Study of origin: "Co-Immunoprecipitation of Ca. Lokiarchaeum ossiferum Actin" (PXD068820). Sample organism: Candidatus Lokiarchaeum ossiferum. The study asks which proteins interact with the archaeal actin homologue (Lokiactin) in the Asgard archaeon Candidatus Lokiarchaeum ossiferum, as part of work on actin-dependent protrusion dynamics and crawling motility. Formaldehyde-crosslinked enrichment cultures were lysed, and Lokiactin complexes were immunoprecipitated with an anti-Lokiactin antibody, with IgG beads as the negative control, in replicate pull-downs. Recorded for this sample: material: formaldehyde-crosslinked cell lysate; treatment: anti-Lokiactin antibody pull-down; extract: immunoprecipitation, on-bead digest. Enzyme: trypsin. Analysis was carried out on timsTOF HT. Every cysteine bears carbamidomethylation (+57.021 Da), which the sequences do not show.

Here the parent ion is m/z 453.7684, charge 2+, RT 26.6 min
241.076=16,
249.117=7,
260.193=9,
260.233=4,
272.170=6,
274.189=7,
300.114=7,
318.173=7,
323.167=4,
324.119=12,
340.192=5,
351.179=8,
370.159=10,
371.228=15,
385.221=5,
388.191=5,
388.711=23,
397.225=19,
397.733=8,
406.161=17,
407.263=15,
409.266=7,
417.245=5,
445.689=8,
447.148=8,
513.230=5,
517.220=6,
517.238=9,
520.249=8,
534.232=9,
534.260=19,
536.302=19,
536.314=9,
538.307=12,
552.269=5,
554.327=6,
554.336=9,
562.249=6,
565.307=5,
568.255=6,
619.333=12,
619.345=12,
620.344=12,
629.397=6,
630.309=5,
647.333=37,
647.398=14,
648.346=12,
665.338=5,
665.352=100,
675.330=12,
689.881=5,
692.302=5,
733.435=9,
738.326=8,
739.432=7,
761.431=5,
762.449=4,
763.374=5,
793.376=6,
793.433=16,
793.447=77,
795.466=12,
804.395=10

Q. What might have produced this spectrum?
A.
#1 IKEEFLK [0.95]

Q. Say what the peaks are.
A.
260.193: y2
371.228: b3
388.711: y6-NH3 2+
397.225: y6 2+
406.161: internal EEF
407.263: y3
536.302: y4
619.345: a5
630.309: b5-NH3
647.333: b5
665.352: y5
793.447: y6

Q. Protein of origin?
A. Uncharacterized protein (NEF87_004597, A0ABY6HZK1), residues 128 to 134.

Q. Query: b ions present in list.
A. b3 and b5.